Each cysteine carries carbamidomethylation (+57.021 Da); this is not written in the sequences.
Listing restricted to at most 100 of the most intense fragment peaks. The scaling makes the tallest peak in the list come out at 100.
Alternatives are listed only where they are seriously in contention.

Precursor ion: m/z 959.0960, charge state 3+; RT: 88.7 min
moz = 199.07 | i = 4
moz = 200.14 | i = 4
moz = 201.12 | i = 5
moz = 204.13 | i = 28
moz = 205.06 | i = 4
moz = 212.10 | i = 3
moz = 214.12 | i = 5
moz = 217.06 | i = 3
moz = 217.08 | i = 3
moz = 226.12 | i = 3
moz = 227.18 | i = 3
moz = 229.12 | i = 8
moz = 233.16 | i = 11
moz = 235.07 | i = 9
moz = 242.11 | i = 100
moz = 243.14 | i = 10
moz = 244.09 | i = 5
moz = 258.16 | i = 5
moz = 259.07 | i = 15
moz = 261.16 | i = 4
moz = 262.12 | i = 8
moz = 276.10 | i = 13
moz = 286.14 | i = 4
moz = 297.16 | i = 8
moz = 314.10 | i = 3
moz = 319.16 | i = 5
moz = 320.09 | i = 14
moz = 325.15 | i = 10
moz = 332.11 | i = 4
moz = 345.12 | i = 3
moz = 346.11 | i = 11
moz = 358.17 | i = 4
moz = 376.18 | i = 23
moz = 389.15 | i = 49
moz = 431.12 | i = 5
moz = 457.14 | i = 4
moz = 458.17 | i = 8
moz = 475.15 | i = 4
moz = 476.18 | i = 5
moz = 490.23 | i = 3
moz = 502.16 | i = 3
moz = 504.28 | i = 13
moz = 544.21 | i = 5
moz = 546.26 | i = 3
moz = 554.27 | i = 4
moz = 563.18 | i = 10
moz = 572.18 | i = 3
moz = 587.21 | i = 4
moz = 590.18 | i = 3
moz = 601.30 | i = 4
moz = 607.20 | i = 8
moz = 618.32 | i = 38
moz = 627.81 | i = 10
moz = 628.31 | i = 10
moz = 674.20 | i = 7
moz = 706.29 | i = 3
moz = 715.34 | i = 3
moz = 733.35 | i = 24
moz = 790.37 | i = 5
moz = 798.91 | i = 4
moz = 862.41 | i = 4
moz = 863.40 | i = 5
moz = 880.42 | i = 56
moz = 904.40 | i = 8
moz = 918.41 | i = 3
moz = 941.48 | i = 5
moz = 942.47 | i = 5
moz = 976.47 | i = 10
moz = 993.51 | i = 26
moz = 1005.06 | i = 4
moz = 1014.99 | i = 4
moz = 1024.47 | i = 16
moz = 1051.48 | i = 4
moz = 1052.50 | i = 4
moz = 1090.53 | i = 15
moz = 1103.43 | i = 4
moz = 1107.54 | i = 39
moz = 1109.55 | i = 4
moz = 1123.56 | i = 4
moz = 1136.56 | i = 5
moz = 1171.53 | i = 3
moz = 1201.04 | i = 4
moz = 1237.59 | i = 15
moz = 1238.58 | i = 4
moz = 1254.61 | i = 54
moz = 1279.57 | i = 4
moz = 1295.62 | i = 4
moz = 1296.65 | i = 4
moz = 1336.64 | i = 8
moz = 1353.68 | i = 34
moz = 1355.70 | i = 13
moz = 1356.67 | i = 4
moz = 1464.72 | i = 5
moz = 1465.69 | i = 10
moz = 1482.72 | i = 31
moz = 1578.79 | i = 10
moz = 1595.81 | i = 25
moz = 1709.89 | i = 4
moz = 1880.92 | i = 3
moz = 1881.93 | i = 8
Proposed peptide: (ac)-AQM(ox)SEDQM(ox)GDILEVFNLFDNKGDGK
Match confidence: very strong, 99%
Also possible: nothing close
Modified residues: acetylation on the N-terminus, oxidation on M3 and oxidation on M8; Molecular formula: C121H187N31O46S2; Error: -0.9 ppm; Intensity explained: 76%; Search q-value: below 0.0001; Source protein: EF-hand domain-containing protein (DPMN_078217, A0A9D4BQB1); Observed mass: 2874.266 Da; Stretches of unproven order: A1-Q2, E5-M8, G9-I11, G24-K25
Identified fragments:
199.07  internal-SE-H2O
201.12  internal-DI-CO
204.13  y(2)
205.06  internal-M(ox)G
214.12  a(2)
217.08  internal-SE
227.18  internal-IL
229.12  internal-DI
233.16  internal-LF-CO
235.07  internal-M(ox)S
242.11  b(2)
243.14  internal-LE
244.09  internal-DQ
261.16  internal-LF
262.12  internal-FN
276.10  internal-QM(ox)
286.14  internal-GDI
314.10  internal-SED-H2O
319.16  y(3)
320.09  internal-M(ox)GD
325.15  b(3)-CH4SO
332.11  internal-SED
358.17  y(4)-H2O
376.18  y(4)
389.15  b(3)
458.17  b(4)-H2O
476.18  b(4)
490.23  internal-EVFN
504.28  y(5)
554.27  y(10)^2
587.21  b(5)-H2O
601.30  y(6)-NH3
618.32  y(6)
627.81  y(11)^2
628.31  y(11)^2 isotope
715.34  y(7)-H2O
733.35  y(7)
862.41  y(8)-H2O
880.42  y(8)
976.47  y(9)-NH3
993.51  y(9)
1090.53  y(10)-NH3
1107.54  y(10)
1237.59  y(11)-NH3
1254.61  y(11)
1336.64  y(12)-NH3
1353.68  y(12)
1464.72  y(13)-H2O
1465.69  y(13)-NH3
1482.72  y(13)
1578.79  y(14)-NH3
1595.81  y(14)
1880.92  y(17)

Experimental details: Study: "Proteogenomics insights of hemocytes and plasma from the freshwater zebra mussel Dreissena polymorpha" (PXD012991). The material is from Dreissena polymorpha. Proteogenomic study of zebra mussel hemolymph combining RNA-seq-derived protein databases with shotgun proteomics to discover immune proteins in hemocytes and plasma. Four hemolymph-derived protein samples were analysed. Proteolysis was carried out with trypsin. For these measurements the instrument was Q Exactive.